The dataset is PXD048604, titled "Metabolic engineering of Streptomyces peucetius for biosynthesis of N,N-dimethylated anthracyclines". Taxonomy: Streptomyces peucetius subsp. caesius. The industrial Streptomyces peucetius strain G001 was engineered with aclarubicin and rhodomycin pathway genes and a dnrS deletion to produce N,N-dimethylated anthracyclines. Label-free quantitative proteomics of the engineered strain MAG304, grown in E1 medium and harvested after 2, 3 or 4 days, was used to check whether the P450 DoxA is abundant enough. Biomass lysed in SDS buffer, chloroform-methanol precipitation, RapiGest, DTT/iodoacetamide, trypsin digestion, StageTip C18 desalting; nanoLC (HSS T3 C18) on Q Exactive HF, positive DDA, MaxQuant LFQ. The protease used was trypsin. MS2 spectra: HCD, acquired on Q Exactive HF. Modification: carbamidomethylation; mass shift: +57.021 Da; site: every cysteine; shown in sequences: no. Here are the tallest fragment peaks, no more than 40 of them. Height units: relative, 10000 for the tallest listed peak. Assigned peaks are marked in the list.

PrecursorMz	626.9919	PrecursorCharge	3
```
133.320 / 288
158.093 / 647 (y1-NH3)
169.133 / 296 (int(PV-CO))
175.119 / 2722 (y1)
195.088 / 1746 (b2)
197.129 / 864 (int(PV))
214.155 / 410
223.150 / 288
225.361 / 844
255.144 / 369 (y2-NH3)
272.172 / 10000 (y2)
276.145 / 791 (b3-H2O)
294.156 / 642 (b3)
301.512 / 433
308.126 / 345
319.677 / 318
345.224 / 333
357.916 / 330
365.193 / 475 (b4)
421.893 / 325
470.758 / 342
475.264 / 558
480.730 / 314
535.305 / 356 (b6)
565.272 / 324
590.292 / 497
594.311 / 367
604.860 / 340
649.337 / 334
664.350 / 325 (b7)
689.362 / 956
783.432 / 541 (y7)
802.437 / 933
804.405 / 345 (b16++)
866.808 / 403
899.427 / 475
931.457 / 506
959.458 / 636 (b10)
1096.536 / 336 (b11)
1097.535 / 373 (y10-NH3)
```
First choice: HGVAVAETGHHPVVTDPR (0.99)
Modified residues: none
Chemical formula: C81H127N27O25
Precursor mass error: +2.2 ppm
Share of listed intensity explained: 68%
Measured neutral mass: 1877.954 Da